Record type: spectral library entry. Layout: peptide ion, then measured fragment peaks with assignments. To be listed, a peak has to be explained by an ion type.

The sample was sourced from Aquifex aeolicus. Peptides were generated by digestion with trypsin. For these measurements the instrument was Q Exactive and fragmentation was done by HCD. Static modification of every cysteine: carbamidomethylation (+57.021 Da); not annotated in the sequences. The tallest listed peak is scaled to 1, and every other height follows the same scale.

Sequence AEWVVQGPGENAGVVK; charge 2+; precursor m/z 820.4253
159.092(0.62) [imm. W]
173.092(0.03) [a2]
199.145(0.02) [int. VV]
201.087(0.12) [b2]
228.134(0.04) [int. VQ]
246.181(0.06) [y2]
258.160(0.16) [int. WV-CO]
286.155(0.14) [int. WV]
316.130(0.03) [int. EW]
327.201(0.02) [int. VVQ]
385.224(0.04) [int. WVV]
387.166(0.77) [b3]
397.187(0.03) [int. EWV-H2O]
402.270(0.05) [y4]
415.197(0.03) [int. EWV]
458.241(0.14) [a4]
469.203(0.02) [int. PGENA]
473.311(0.04) [y5]
486.234(0.51) [b4]
513.282(0.02) [int. WVVQ]
519.269(0.02) [y11-H2O(2+)]
528.279(0.03) [y11(2+)]
557.309(0.06) [a5]
585.303(0.14) [b5]
587.354(0.09) [y6]
713.361(0.03) [b6]
716.394(0.03) [y7]
770.379(0.05) [b7]
773.419(0.02) [y8]
870.466(0.41) [y9]
927.488(1.00) [y10]
1037.535(0.10) [y11-H2O]
1038.522(0.45) [y11-NH3]
1055.547(0.28) [y11]
1137.592(0.02) [y12-NH3]
1154.616(0.53) [y12]
1253.680(0.11) [y13]
Probability correct: 0.99

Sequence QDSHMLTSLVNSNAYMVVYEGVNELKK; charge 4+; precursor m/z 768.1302
202.082(0.26) [int. NS]
387.161(0.26) [int. NSNA]
441.693(0.36) [b8-H2O(2+)]
450.698(0.16) [b8(2+)]
493.245(0.16) [int. YMVV]
498.237(0.16) [b9-H2O(2+)]
695.284(0.15) [b6-NH3]
712.302(0.18) [b6]
786.410(0.20) [y13(2+)]
787.467(0.46) [y7]
813.353(0.19) [b7]
821.929(0.16) [y14(2+)]
822.434(0.18) [y14(2+) iso1]
878.954(0.15) [y15(2+)]
882.371(0.54) [b8-H2O]
900.385(0.48) [b8]
916.509(0.40) [y8]
922.467(0.32) [y16(2+)]
970.978(0.25) [y17-NH3(2+)]
979.480(0.44) [y17(2+)]
995.461(0.47) [b9-H2O]
1013.469(0.41) [b9]
1029.023(0.21) [y18(2+)]
1079.573(1.00) [y9]
1178.642(0.83) [y10]
1277.708(0.45) [y11]
1408.754(0.43) [y12]
1571.802(0.26) [y13]
Probability correct: 0.99

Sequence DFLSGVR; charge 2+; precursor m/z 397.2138
158.091(0.04) [y1-NH3]
175.119(0.17) [y1]
235.108(1.00) [a2]
263.103(0.20) [b2]
331.208(0.09) [y3]
401.213(0.07) [y4-NH3]
418.241(0.68) [y4]
531.325(0.78) [y5]
Probability correct: 0.99